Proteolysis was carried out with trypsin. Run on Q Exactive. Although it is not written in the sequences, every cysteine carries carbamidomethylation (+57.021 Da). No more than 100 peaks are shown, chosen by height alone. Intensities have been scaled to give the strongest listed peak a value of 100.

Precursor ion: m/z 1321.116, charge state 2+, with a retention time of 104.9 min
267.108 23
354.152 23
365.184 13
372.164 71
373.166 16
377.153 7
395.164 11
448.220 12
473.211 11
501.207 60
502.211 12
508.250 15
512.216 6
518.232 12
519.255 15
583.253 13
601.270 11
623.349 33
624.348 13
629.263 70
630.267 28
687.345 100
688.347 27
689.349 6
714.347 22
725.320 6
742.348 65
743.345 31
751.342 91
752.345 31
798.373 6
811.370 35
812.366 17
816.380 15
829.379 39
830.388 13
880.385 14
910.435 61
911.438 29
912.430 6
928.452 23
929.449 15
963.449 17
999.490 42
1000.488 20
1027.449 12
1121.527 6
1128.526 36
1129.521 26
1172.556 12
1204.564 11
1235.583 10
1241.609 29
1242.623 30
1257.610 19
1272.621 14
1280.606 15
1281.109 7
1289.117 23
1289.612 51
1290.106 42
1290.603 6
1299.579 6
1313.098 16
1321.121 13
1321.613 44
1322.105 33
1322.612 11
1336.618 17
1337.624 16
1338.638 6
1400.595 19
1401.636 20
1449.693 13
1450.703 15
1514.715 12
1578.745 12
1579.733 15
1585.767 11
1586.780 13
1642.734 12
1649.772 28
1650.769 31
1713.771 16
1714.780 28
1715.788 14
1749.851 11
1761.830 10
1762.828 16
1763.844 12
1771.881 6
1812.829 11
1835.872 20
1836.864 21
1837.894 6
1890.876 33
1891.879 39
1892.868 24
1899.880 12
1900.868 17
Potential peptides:
1. AYHEQLSVAEITNSAFEPASMM[+15.9949]AK | likely, 65%
2. AYHEQLSVAEITNASFEPASMM[+15.9949]AK | long shot, 25%
The fragments do not clearly separate these candidates.
Fragment assignments (best match):
687.35  y7-CH4SO
751.34  y7
372.16  b3
629.26  b5
742.35  b6
910.44  b8-H2O
501.21  b4
1289.61  precursor-CH4SO 2+ isotope
999.49  b9
1290.11  precursor-CH4SO 2+ 2nd isotope
1891.88  b17 isotope
829.38  b7
1128.53  b10
811.37  b7-H2O
1890.88  b17
752.35  y7 isotope
1650.77  y16-CH4SO isotope
1242.62  b11 isotope
1241.61  b11
911.44  b8-H2O isotope
630.27  b5 isotope
1649.77  y16-CH4SO
1714.78  y16 isotope
688.35  y7-CH4SO isotope
1129.52  b10 isotope
1892.87  b17 2nd isotope
354.15  b3-H2O
928.45  b8
1289.12  precursor-CH4SO 2+
267.11  internal HE
1836.86  y18-CH4SO isotope
1835.87  y18-CH4SO
1000.49  b9 isotope
1400.60  y13
1336.62  y13-CH4SO
1900.87  y18 isotope
963.45  y9-CH4SO
1762.83  b16 isotope
1713.77  y16
1337.62  y13-CH4SO isotope
373.17  b3 isotope
519.26  y5-CH4SO
1450.70  y14-CH4SO isotope
508.25  internal HEQL
929.45  b8 isotope
1715.79  y16 2nd isotope
880.39  y8
583.25  y5
830.39  b7 isotope
365.18  y3
1449.69  y14-CH4SO
1899.88  y18
502.21  b4 isotope
1642.73  y15
1763.84  b16 2nd isotope
1027.45  y9
1578.75  y15-CH4SO
601.27  a5
1812.83  y17
473.21  a4
395.16  internal HEQ
1761.83  b16
377.15  internal HEQ-H2O
1290.60  precursor-CH4SO 2+ 3rd isotope
689.35  y7-CH4SO 2nd isotope
725.32  b6-NH3
1338.64  y13-CH4SO 2nd isotope
1121.53  y11-CH4SO